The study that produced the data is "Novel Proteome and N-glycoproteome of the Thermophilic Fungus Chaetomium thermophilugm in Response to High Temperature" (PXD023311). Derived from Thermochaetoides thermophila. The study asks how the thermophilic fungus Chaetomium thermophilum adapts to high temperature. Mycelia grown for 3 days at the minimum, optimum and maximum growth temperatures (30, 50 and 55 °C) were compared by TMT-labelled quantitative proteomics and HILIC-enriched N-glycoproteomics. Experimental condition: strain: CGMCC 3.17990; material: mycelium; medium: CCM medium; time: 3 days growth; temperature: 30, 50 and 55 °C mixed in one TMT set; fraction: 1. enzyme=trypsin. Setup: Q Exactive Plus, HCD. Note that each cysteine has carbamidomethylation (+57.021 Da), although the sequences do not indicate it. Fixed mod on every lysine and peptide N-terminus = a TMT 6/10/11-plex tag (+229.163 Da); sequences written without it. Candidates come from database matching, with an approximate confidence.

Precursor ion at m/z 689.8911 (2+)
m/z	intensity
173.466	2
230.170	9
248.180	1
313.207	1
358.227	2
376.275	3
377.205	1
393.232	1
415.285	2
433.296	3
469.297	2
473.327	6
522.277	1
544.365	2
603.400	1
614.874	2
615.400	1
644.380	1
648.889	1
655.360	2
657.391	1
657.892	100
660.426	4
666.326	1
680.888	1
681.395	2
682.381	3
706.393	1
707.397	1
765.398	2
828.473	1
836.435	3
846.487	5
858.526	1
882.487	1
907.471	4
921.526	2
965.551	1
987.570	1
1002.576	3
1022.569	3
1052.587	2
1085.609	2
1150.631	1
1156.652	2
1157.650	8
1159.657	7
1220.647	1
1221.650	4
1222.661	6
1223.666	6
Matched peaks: {"376.275": "y1 +K", "433.296": "y2 +G", "603.400": "y4 +GI", "660.426": "y5 +G", "846.487": "y7 +GE", "1002.576": "y9 +GV", "377.205": "b1 +M(ox)", "415.285": "y2-H2O", "828.473": "y7-H2O", "469.297": "b3-CH4SO", "655.360": "b5-CH4SO", "882.487": "b8-CH4SO", "657.892": "parent-CH4SO^2+", "680.888": "parent-H2O^2+", "230.170": "whole tag"}
Proposed peptides:
* M(ox)GVGEGGIGK: highly likely
Modifications: oxidation on M1; Chemical formula: C53[13C]8H105N13[15N]2O18S; Theoretical neutral mass: 1377.7692 Da; Intensity explained: 61%; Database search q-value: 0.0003; Protein match: Maintenance of telomere capping protein 1 (CTHT_0074470, G0SI47); Position in protein: 481-490; Species: Chaetomium thermophilum; Order not shown by the fragments: G2-V3, G4-E5, G7-I8
Another precursor seems to contribute: YESGVAAPK (2+, m/z 690.40): y2 473.327, b2 522.277, y3 544.365, y4 615.400, b4 666.326, b5 765.398, b6 836.435, y7 858.526, b7 907.471, y8 987.570